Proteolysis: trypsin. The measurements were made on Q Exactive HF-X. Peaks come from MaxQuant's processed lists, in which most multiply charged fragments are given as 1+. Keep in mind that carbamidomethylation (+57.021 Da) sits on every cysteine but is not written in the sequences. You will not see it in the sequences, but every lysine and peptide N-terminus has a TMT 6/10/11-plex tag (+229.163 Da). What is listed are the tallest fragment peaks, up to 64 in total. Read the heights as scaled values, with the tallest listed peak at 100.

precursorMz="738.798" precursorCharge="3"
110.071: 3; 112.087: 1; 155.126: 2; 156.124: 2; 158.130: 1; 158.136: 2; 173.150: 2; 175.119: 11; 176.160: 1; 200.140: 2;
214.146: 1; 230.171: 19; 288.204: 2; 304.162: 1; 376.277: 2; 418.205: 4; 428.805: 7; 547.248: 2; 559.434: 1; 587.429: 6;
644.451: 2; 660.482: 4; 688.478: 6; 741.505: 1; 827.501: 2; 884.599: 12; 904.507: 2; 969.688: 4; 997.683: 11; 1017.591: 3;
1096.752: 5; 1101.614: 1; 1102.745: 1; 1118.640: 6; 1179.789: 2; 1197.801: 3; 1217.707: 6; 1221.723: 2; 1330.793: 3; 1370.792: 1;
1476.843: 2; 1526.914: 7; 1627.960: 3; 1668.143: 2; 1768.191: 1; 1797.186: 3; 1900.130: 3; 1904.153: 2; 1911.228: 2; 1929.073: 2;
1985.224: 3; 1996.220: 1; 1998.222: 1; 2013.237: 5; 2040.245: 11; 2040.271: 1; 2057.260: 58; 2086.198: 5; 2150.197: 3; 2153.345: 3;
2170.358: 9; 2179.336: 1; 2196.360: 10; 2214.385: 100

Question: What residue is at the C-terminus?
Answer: R (arginine).

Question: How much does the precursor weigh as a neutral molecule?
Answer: The neutral mass is 2213.372 Da, from (m/z − 1.00728) × 3.

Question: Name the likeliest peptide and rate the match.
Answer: KTPVIVTLKENER 0.99

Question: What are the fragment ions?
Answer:
2214.39: precursor
230.17: tag ion
884.60: b4
997.68: b5
175.12: y1
1526.91: y11
1118.64: y7
587.43: b1
688.48: b2
1217.71: y8
1096.75: b6
660.48: a2
418.21: y3
969.69: a5
1197.80: b7
1330.79: y9
1627.96: y12
1017.59: y6
1797.19: b10
1668.14: b9
1911.23: b11
904.51: y5
1179.79: b7-H2O
547.25: y4
112.09: imm R-NH3
2040.27: b12
1101.61: y7-NH3
559.43: a1
304.16: y2

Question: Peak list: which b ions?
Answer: b1, b2, b4, b5, b6, b7, b9, b10, b11 and b12.